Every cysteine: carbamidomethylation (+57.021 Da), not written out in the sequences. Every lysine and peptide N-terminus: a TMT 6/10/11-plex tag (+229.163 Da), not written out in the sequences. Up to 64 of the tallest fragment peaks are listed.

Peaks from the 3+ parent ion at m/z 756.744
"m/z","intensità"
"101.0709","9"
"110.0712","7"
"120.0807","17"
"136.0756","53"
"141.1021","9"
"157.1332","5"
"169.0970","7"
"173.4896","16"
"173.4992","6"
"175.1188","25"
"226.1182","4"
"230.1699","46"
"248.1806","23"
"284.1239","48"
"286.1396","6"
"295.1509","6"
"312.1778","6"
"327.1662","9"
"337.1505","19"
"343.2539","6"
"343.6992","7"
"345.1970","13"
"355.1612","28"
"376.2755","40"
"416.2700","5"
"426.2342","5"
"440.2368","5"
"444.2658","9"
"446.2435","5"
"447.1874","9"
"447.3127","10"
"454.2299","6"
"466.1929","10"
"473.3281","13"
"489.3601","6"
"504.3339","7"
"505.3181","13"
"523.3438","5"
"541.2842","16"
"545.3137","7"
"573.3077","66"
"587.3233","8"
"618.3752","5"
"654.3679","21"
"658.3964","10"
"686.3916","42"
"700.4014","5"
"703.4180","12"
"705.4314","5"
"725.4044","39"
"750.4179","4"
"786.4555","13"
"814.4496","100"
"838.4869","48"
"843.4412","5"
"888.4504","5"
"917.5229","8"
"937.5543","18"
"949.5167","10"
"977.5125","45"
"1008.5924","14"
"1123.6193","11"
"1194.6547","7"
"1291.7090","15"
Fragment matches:
imm. Q	101.0709
imm. H	110.0712
imm. Y	136.0756
PA-CO internal	141.1021
PA internal	169.0970
y1	175.1188
whole tag	230.1699
PAD internal	284.1239
DAV internal	286.1396
y2-NH3	295.1509
y2	312.1778
b1	345.1970
PADA internal	355.1612
a2	416.2700
y3	440.2368
b2	444.2658
YPAD internal	447.1874
PADAV internal	454.2299
y4	541.2842
a3	545.3137
b3	573.3077
y5	654.3679
a4	658.3964
b4	686.3916
y6	725.4044
a5	786.4555
b5	814.4496
y7	838.4869
y8	937.5543
a6	949.5167
b6	977.5125
y9	1008.5924
y10	1123.6193
y11	1194.6547
y12	1291.7090
Top hit: DVELQYPADAVLALTQHR
Reliability: 99%
Chemical formula: C98[13C]4H163N26[15N]O31
Calculated mass: 2267.2113 Da
Matched intensity: 73%
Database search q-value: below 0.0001
Precursor neutral mass: 2267.210 Da
Order not shown by the fragments: none

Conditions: Material from Sus scrofa domesticus was analysed. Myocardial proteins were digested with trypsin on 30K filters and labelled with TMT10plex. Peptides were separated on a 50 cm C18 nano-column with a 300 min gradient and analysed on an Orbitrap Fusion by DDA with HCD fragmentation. Experimental condition: strain: Large White; material: myocardial tissue. Digestion of the proteins employed trypsin. Data were collected with HCD fragmentation on Orbitrap Fusion.